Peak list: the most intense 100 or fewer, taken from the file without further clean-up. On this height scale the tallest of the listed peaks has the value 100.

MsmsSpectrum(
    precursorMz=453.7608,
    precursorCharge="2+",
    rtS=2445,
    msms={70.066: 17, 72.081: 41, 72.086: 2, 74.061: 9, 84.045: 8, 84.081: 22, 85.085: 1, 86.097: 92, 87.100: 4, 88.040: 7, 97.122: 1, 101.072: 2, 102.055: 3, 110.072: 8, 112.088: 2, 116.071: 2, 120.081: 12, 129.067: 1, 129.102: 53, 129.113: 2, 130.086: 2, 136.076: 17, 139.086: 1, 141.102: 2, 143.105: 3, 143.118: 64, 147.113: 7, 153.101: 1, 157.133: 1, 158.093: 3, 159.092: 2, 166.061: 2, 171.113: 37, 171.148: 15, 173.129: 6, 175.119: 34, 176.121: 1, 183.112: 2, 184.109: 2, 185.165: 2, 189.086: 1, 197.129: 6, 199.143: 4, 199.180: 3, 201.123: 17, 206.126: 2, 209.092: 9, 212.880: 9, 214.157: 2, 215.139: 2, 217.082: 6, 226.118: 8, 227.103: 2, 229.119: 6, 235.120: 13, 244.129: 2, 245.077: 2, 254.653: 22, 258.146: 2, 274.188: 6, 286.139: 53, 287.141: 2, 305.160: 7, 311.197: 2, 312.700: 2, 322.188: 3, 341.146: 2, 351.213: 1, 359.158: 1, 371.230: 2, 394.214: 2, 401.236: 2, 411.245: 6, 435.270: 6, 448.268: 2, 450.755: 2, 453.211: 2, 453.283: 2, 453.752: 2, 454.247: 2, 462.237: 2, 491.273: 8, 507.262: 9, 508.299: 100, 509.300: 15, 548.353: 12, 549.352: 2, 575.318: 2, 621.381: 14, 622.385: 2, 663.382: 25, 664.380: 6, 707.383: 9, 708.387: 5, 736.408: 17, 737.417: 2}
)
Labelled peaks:
175.12 → y1
274.19 → y2
411.25 → y3
508.30 → y4
254.65 → y4^2
621.38 → y5
311.20 → y5^2
736.41 → y6
171.11 → b2
286.14 → b3
158.09 → y1-NH3
491.27 → y4-NH3
153.10 → b2-H2O
143.12 → a2
258.15 → a3
201.12 → int. LD-CO
229.12 → int. LD
235.12 → int. PH
70.07 → imm P
72.08 → imm V
86.10 → imm L/I
88.04 → imm D
110.07 → imm H
112.09 → imm R-NH3
129.11 → imm R
87.10 → imm L/I M+1
176.12 → y1 M+1
287.14 → b3 M+1
509.30 → y4 M+1
622.39 → y5 M+1
737.42 → y6 M+1
Proposed sequence: GLDIPHVR
Probability correct: 0.99
Molecular formula: C40H67N13O11
Theoretical neutral mass: 905.5083 Da
Explained intensity: 63%
Bond coverage: 6 of 7
Precursor neutral mass: 905.507 Da
Order not fixed by the main ion series: G1-L2

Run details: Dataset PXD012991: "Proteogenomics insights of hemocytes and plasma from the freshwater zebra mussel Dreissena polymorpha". This one is from Dreissena polymorpha. Proteolytic enzyme: trypsin. Acquired on Q Exactive.